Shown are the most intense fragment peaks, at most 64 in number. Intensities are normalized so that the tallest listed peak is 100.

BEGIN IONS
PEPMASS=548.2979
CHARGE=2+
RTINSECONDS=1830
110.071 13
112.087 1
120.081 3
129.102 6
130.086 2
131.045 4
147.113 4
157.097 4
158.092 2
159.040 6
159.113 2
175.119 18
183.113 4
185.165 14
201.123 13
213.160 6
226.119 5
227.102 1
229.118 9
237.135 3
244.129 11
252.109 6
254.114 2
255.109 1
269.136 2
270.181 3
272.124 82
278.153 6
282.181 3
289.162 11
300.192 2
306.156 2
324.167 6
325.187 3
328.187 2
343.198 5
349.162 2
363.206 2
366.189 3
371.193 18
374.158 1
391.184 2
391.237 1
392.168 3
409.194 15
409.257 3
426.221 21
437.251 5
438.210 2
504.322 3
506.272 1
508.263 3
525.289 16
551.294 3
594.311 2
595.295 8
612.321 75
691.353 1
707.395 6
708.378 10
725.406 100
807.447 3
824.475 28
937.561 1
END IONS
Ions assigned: [(175.119, "y1 +R"), (289.162, "y2 +N"), (426.221, "y3 +H"), (525.289, "y4 +V"), (612.321, "y5 +S"), (725.406, "y6 +L"), (363.206, "y6 2+"), (824.475, "y7 +V"), (937.561, "y8 +L"), (159.040, "b1 +[+43.0058]-D"), (272.124, "b2 +L"), (371.193, "b3 +V"), (158.092, "y1-NH3"), (409.194, "y3-NH3"), (508.263, "y4-NH3"), (594.311, "y5-H2O"), (595.295, "y5-NH3"), (707.395, "y6-H2O"), (708.378, "y6-NH3"), (254.114, "b2-H2O"), (131.045, "a1"), (244.129, "a2"), (343.198, "a3"), (183.113, "int(LS-H2O)"), (185.165, "int(LV-CO)"), (201.123, "int(LS)"), (213.160, "int(LV)"), (237.135, "int(VH)"), (252.109, "int(HN)"), (282.181, "int(VLS-H2O)"), (300.192, "int(VLS)"), (306.156, "int(SVH-H2O)"), (324.167, "int(SVH)"), (437.251, "int(LSVH)"), (438.210, "int(SVHN)"), (110.071, "imm(H)"), (112.087, "imm(R-NH3)")]
Top candidate: [+43.0058]-DLVLSVHNR, 99%
Modified residues: carbamylation on the N-terminus; Calculated mass: 1094.5833 Da; Precursor error: -1.8 ppm; Bonds covered: 8 of 8; From protein: Spliceosome associated factor 3, U4/U6 recycling protein (SART3, Q15020); Protein positions: 362-370; Organism: Homo sapiens; Observed mass: 1094.581 Da

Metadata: Organism: Homo sapiens. The sample: clinical group: histologically normal; time: adult; material: CD4+ T cells; extract: basic reversed-phase peptide fractionation; method: basic reversed-phase fractionation, LTQ Orbitrap Velos; fraction: 06. Protease used: trypsin. Fragmentation by HCD.